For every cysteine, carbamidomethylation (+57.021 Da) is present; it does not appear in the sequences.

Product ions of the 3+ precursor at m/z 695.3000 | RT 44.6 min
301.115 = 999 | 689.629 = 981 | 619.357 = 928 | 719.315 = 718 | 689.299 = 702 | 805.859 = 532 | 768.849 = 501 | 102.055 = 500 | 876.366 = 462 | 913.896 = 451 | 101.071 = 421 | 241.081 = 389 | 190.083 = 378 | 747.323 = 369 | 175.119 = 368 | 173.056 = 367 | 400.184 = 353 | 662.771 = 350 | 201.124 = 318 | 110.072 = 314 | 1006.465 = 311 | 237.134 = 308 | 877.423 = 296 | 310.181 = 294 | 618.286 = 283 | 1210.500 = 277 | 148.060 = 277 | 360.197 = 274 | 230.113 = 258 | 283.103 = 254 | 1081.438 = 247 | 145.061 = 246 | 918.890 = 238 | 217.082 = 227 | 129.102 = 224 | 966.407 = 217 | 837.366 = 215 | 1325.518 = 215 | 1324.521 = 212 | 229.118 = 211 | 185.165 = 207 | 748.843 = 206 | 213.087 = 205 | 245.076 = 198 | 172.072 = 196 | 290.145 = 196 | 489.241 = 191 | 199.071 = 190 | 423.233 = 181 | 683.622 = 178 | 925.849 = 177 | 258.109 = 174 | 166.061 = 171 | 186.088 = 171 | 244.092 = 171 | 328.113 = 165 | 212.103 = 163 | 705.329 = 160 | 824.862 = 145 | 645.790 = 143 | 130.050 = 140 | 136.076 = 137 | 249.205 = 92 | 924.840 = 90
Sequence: QESENSCN(deam)KEEEPVFTR
Estimated confidence: 98%
Monoisotopic mass: 2082.8800 Da; Mass error: -0.9 ppm; Share of listed intensity explained: 34%; Backbone bonds with an ion: 7 of 16; Source protein: Protein PRRC2C (PRRC2C, Q9Y520); Organism: Homo sapiens; Residues the ladder does not order: Q1-E2, S3-E4, C7-E12, P13-V14, F15-T16
Annotation:
- y1, 175.119
- y3, 423.233
- y5, 619.357
- y5^2, 310.181
- y11^2, 705.329
- y12^2, 748.843
- y13^2, 805.859
- y15^2, 913.896
- b2, 258.109
- b2-17, 241.081
- b3-17, 328.113
- a1, 101.071
- a2, 230.113
- p-18^3, 689.299
- p-17^3, 689.629
- imm(E), 102.055

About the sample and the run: Origin (species): Homo sapiens. Recorded for this sample: material: formalin-fixed paraffin-embedded tumor tissue; clinical group: diffuse large B-cell lymphoma; mixed: patient tumor and super-SILAC cell line standard; extract: tryptic peptides, strong anion exchange fractionation. Proteolytic enzyme: trypsin. Ions fragmented via HCD.